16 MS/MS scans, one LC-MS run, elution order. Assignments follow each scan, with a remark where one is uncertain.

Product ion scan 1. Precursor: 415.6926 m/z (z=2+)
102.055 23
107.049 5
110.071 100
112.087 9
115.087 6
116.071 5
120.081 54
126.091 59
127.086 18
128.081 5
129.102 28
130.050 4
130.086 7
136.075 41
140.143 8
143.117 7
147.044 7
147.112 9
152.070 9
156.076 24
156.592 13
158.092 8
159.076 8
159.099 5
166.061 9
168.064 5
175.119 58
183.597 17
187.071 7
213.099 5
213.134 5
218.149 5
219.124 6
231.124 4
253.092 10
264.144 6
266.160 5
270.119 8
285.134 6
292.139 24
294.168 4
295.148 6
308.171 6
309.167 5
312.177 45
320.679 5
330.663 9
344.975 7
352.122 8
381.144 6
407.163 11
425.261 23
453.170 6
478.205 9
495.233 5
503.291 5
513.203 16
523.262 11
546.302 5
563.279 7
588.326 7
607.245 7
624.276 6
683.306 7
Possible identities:
1. FK[+42.0106]DQGGH (prob. 0.80)
Fragment assignments: 156.076 y1, 213.099 y2, 270.119 y3, 513.203 y5, 683.306 y6, 110.071 Imm-H, 120.081 Imm-F, 126.091 Imm-K(ac)-NH3, 143.117 Imm-K(ac)

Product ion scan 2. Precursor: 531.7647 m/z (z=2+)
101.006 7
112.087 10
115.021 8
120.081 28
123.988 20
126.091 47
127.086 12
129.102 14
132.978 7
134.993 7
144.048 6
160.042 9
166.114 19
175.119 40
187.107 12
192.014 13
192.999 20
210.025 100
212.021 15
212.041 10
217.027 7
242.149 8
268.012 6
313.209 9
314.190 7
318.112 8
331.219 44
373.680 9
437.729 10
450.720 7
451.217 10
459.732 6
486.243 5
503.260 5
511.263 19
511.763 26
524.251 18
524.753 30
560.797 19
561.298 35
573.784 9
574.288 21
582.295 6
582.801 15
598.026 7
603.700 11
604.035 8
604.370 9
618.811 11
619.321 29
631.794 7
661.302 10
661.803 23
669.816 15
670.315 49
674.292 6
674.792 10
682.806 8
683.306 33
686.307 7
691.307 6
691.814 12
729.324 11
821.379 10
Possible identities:
1. AK[+42.0106]SDPEFAR (prob. 0.45)
Fragment assignments: 175.119 y1, 619.321 y5, 821.379 y7, 242.149 b2, 112.087 Imm-R-NH3, 120.081 Imm-F, 126.091 Imm-K(ac)-NH3

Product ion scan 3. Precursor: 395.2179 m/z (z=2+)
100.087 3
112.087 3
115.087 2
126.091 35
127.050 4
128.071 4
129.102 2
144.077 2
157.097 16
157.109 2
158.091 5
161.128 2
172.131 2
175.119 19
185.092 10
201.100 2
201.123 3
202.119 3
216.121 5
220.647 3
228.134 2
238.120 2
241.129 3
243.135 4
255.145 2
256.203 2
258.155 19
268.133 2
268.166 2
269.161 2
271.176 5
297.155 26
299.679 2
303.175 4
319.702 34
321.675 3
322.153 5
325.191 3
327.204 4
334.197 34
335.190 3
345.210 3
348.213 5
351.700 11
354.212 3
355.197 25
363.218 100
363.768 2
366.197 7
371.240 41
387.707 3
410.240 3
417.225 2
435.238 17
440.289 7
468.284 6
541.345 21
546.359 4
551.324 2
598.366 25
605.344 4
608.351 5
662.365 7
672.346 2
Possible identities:
1. ISGPLM[+15.9949]R (prob. 0.25)
Fragment assignments: 175.119 y1, 322.153 y2, 435.238 y3, 201.123 b2, 355.197 b4, 468.284 b5, 157.109 y1-H2O, 158.091 y1-NH3, 258.155 y2-CH4SO, 371.240 y3-CH4SO, 417.225 y3-H2O, 327.204 a4, 440.289 a5, 363.218 precursor-CH4SO^2, 112.087 Imm-R-NH3

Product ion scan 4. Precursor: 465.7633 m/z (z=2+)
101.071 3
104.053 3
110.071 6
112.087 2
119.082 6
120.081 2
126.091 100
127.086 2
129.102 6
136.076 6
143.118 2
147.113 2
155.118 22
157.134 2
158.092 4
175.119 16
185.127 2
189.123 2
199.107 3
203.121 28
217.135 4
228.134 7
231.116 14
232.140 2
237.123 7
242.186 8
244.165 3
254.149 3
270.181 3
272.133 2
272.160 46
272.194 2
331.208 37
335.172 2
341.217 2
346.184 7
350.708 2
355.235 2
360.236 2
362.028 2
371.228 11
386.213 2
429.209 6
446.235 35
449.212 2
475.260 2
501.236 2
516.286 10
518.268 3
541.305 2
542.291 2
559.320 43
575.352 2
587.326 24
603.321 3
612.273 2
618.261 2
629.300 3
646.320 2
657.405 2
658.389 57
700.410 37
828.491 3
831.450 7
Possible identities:
1. VMLAK[+42.0106]GNR (prob. 0.95)
Bonds covered: 6 of 7
Protein: Fumarate hydratase class I (fumB, Q9FBN4)
Order not fixed by the main ion series: G6-N7
Fragment assignments: 175.119 y1, 346.184 y3, 516.286 y4, 587.326 y5, 700.410 y6, 350.708 y6^2, 831.450 y7, 231.116 b2, 158.092 y1-NH3, 272.133 y2-NH3, 203.121 a2, 355.235 internal LAK[+42.0106], 104.053 Imm-M, 112.087 Imm-R-NH3, 126.091 Imm-K(ac)-NH3, 143.118 Imm-K(ac)

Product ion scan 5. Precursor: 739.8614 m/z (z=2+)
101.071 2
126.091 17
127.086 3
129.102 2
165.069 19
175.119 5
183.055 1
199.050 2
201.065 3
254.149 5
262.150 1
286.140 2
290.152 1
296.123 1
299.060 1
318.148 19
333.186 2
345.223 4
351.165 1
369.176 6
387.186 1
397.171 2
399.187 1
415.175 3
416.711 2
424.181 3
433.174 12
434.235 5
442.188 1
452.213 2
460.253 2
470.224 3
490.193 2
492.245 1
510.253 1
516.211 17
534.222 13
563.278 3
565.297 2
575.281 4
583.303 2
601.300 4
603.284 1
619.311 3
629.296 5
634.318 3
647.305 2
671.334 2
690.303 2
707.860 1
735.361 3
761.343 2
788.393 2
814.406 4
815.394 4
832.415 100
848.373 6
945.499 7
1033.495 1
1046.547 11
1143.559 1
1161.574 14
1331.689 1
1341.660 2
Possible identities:
1. M[+15.9949]K[+42.0106]DTIPTAETASR (prob. 0.99)
Bonds covered: 12 of 12
Protein: Diacetylchitobiose uptake system permease protein NgcF (ngcF, O50500)
Order not fixed by the main ion series: none
Fragment assignments: 175.119 y1, 262.150 y2, 333.186 y3, 434.235 y4, 563.278 y5, 634.318 y6, 735.361 y7, 832.415 y8, 416.711 y8^2, 945.499 y9, 1046.547 y10, 1161.574 y11, 1331.689 y12, 318.148 b2, 433.174 b3, 534.222 b4, 647.305 b5, 814.406 y8-H2O, 815.394 y8-NH3, 1143.559 y11-H2O, 254.149 b2-CH4SO, 369.176 b3-CH4SO, 470.224 b4-CH4SO, 516.211 b4-H2O, 629.296 b5-H2O, 290.152 a2, 619.311 a5, 707.860 precursor-CH4SO^2, 286.140 internal K[+42.0106]D, 387.186 internal K[+42.0106]DT, 399.187 internal PTAE, 126.091 Imm-K(ac)-NH3

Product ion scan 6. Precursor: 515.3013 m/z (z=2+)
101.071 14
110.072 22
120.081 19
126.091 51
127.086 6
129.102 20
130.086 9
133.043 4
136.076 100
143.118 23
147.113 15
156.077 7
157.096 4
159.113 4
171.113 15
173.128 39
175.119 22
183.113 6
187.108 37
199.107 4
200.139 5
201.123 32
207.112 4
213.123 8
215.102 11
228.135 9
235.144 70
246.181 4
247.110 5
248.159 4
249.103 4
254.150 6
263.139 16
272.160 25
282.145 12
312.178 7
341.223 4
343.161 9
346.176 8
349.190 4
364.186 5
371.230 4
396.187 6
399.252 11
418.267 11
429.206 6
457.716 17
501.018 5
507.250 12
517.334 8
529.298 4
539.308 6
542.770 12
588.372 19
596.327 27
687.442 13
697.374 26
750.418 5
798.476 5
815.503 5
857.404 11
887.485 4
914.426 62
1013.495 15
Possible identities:
1. DVQVAVK[+42.0106]TK (prob. 0.99)
Bonds covered: 7 of 8
Protein: Peptide chain release factor 1 (prfA, Q9K4E4)
Order not fixed by the main ion series: D1-V2
Fragment assignments: 147.113 y1, 248.159 y2, 418.267 y3, 517.334 y4, 588.372 y5, 687.442 y6, 815.503 y7, 215.102 b2, 343.161 b3, 129.102 y1-H2O, 130.086 y1-NH3, 798.476 y7-NH3, 399.252 y7-H2O^2, 187.108 a2, 101.071 Imm-Q, 126.091 Imm-K(ac)-NH3, 143.118 Imm-K(ac)

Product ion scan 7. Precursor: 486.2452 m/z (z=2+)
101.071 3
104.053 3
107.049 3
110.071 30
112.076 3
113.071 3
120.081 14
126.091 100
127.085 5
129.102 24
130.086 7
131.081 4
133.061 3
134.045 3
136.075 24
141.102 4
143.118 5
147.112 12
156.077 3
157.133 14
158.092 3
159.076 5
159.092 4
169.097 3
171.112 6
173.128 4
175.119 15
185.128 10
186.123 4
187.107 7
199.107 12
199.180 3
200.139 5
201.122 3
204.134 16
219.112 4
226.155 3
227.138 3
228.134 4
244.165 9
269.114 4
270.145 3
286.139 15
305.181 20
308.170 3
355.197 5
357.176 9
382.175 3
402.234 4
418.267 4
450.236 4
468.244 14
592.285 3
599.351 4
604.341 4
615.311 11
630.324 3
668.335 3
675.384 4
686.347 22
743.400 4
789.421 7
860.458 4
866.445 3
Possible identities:
1. DK[+42.0106]AFYTGK (prob. 0.98)
Bonds covered: 6 of 7
Protein: Broad-specificity linear acyl-CoA dehydrogenase FadE5 (SCO3800, Q8CJV6)
Order not fixed by the main ion series: D1-K2
Fragment assignments: 147.112 y1, 204.134 y2, 305.181 y3, 468.244 y4, 615.311 y5, 686.347 y6, 286.139 b2, 357.176 b3, 129.102 y1-H2O, 130.086 y1-NH3, 186.123 y2-H2O, 187.107 y2-NH3, 450.236 y4-H2O, 668.335 y6-H2O, 269.114 b2-NH3, 382.175 internal AFY, 120.081 Imm-F, 126.091 Imm-K(ac)-NH3, 136.075 Imm-Y, 143.118 Imm-K(ac)

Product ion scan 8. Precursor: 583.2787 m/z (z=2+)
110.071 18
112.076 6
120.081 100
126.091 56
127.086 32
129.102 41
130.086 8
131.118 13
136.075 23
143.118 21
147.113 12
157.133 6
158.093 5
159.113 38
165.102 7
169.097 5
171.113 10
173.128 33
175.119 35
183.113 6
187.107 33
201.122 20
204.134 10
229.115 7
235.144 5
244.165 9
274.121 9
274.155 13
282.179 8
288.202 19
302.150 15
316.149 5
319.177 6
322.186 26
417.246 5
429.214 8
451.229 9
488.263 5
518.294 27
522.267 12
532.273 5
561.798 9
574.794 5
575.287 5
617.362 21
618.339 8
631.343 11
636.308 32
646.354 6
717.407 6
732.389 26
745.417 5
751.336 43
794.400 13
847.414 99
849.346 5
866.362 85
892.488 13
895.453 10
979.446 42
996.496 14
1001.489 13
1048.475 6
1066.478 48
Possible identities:
1. VSLDDNAEFR (prob. 0.99)
Bonds covered: 9 of 9
Protein: Succinate--CoA ligase [ADP-forming] subunit beta 1 (sucC1, Q9KY56)
Order not fixed by the main ion series: none
Fragment assignments: 175.119 y1, 322.186 y2, 451.229 y3, 522.267 y4, 636.308 y5, 751.336 y6, 866.362 y7, 979.446 y8, 1066.478 y9, 187.107 b2, 158.093 y1-NH3, 1048.475 y9-H2O, 169.097 b2-H2O, 282.179 b3-H2O, 159.113 a2, 173.128 internal SL-CO, 183.113 internal SL-H2O, 201.122 internal SL, 316.149 internal SLD, 120.081 Imm-F

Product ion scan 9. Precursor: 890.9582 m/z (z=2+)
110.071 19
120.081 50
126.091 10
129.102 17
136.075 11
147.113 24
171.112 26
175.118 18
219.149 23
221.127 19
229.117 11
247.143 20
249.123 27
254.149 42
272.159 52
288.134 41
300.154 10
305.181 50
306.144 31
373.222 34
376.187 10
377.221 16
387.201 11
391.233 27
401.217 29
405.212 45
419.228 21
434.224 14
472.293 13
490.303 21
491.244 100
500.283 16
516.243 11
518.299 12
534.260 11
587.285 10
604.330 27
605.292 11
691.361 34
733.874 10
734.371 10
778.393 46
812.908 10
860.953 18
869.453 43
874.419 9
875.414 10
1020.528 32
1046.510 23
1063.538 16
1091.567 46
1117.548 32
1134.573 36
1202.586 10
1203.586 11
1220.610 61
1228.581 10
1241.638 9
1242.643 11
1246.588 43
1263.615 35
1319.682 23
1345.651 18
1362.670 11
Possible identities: unknown

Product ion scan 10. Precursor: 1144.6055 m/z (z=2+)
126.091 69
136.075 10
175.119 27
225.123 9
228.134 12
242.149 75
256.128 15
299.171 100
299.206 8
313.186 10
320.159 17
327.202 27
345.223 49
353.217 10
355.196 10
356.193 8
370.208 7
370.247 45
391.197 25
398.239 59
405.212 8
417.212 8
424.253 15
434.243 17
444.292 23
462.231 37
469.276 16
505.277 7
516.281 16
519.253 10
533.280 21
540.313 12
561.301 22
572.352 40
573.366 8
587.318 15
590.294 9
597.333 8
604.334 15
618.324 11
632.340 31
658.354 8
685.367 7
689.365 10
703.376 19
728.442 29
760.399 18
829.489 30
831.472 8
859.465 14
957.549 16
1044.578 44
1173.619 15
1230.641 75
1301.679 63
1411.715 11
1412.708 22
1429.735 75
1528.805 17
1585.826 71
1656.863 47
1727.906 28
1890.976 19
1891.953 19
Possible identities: no confident match

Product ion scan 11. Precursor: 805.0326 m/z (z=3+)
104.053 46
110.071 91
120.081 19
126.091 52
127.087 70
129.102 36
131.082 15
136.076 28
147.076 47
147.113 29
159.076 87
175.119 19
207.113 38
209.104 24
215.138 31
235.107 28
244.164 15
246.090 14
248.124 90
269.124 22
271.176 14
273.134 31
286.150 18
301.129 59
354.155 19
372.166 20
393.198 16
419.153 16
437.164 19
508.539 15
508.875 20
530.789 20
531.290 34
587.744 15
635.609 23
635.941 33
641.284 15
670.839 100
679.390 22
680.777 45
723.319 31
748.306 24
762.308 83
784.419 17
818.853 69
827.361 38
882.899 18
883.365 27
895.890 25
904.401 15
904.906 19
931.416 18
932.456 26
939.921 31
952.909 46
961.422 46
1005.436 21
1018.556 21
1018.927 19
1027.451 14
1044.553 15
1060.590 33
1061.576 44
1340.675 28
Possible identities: unknown

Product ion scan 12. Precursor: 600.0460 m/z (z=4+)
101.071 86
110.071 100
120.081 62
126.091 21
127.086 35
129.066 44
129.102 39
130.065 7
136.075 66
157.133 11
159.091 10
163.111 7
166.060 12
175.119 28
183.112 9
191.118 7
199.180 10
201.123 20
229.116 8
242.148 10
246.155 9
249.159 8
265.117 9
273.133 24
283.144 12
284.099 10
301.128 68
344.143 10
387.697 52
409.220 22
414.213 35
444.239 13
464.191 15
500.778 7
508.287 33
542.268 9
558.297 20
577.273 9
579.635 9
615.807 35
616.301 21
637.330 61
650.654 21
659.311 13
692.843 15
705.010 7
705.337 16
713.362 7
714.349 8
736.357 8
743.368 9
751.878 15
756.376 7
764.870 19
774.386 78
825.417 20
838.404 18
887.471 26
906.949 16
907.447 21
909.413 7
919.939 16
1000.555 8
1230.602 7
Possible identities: not identified

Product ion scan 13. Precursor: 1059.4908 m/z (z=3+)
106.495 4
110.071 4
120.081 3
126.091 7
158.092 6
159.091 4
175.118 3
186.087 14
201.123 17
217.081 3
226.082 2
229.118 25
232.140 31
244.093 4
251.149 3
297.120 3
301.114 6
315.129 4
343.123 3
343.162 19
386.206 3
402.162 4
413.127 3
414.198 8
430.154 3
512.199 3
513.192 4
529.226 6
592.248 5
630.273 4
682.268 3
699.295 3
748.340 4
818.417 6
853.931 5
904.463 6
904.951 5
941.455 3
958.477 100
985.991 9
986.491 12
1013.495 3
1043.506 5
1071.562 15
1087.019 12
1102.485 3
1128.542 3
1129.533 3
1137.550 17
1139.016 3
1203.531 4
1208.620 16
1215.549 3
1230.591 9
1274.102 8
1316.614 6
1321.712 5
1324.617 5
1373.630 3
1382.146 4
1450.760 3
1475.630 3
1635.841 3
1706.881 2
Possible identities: not identified

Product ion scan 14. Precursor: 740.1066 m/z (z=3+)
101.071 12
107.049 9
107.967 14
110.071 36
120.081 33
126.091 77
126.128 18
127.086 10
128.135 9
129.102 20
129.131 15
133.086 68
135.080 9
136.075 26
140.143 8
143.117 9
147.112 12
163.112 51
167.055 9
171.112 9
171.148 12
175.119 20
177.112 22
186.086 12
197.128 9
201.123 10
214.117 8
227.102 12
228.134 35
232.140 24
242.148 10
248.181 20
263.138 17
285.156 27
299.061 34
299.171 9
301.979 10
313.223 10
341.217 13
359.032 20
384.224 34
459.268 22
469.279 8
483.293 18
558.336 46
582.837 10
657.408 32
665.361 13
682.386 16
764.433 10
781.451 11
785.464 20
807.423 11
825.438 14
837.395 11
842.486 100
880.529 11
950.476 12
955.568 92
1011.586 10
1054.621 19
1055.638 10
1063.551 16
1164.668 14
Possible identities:
1. GGLLQNVVVNK[+42.0106]VIGQVVNIGR (prob. 0.99)
Bonds covered: 15 of 20
Protein: ABC transporter permease protein (SCO1558, Q9L1C4)
Order not fixed by the main ion series: G1-L3, N6-V7, N10-K11, N18-I19
Fragment assignments: 175.119 y1, 232.140 y2, 459.268 y4, 558.336 y5, 657.408 y6, 785.464 y7, 842.486 y8, 955.568 y9, 1054.621 y10, 228.134 b3, 341.217 b4, 469.279 b5, 682.386 b7, 781.451 b8, 880.529 b9, 1164.668 b11, 582.837 b11^2, 665.361 b7-NH3, 764.433 b8-NH3, 313.223 a4, 285.156 internal GQV, 299.171 internal IGQ, 384.224 internal VNK[+42.0106], 483.293 internal VVNK[+42.0106], 101.071 Imm-Q, 126.091 Imm-K(ac)-NH3, 143.117 Imm-K(ac)

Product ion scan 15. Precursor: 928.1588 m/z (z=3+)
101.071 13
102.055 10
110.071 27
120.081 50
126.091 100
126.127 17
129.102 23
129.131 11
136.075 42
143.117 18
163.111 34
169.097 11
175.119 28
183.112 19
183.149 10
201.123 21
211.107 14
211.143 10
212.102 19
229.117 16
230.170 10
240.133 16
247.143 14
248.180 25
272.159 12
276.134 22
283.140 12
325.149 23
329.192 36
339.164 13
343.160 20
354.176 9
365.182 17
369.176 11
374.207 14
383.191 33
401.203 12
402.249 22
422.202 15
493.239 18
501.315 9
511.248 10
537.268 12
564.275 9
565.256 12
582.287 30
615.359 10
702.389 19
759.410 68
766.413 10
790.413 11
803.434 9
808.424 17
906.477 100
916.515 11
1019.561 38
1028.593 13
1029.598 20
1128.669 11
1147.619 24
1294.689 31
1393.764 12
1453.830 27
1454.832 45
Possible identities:
1. EVNPAAPIYYTK[+42.0106]VFQIFGSNVGGIR (prob. 0.99)
Bonds covered: 15 of 24
Protein: BldKB, putative ABC transport system lipoprotein (bldKB, Q93IU2)
Order not fixed by the main ion series: E1-V2, P4-A5, P7-K12, G22-I24
Fragment assignments: 175.119 y1, 402.249 y4, 501.315 y5, 615.359 y6, 702.389 y7, 759.410 y8, 906.477 y9, 1019.561 y10, 1147.619 y11, 1294.689 y12, 1393.764 y13, 229.117 b2, 343.160 b3, 511.248 b5, 582.287 b6, 211.107 b2-H2O, 325.149 b3-H2O, 422.202 b4-H2O, 493.239 b5-H2O, 564.275 b6-H2O, 565.256 b6-NH3, 102.055 a1, 201.123 a2, 169.097 internal PA, 183.149 internal PI-CO, 211.143 internal PI, 212.102 internal NP, 240.133 internal PAA, 247.143 internal VF, 272.159 internal TK[+42.0106], 276.134 internal FQ, 283.140 internal NPA, 354.176 internal NPAA, 374.207 internal PIY, 537.268 internal PIYY, 808.424 internal PIYYTK[+42.0106], 101.071 Imm-Q, 120.081 Imm-F, 126.091 Imm-K(ac)-NH3, 136.075 Imm-Y, 143.117 Imm-K(ac)

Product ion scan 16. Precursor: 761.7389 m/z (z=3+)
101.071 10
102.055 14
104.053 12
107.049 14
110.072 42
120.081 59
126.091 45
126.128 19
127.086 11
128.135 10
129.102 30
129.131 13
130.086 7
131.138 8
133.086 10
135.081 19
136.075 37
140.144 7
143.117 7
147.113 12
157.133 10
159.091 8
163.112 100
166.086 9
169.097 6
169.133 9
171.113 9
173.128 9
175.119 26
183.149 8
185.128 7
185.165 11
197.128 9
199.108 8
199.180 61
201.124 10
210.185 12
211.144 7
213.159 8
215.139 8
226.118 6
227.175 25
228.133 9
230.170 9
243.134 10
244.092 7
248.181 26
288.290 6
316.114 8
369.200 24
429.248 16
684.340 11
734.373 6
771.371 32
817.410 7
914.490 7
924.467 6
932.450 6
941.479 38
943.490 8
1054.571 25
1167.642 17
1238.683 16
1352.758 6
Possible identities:
1. LLENFDEALALIK[+42.0106]SSLDGHR (prob. 0.99)
Bonds covered: 10 of 19
Protein: ATPase PglY (pglY, O86682)
Order not fixed by the main ion series: E3-A8, S15-D17, G18-H19
Fragment assignments: 175.119 y1, 369.200 y3, 684.340 y6, 771.371 y7, 941.479 y8, 1054.571 y9, 1167.642 y10, 1238.683 y11, 227.175 b2, 932.450 b8, 924.467 y8-NH3, 199.180 a2, 316.114 internal DEA, 102.055 Imm-E, 110.072 Imm-H, 120.081 Imm-F, 126.091 Imm-K(ac)-NH3, 143.117 Imm-K(ac)

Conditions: This sample is of Streptomyces coelicolor origin. Sample details: strain: M145; material: mycelium cells; medium: TSB with 50 mM glucose; time: log phase, 2 days. The proteins had been digested by trypsin. Spectra were acquired by HCD fragmentation; the instrument was Q Exactive HF-X.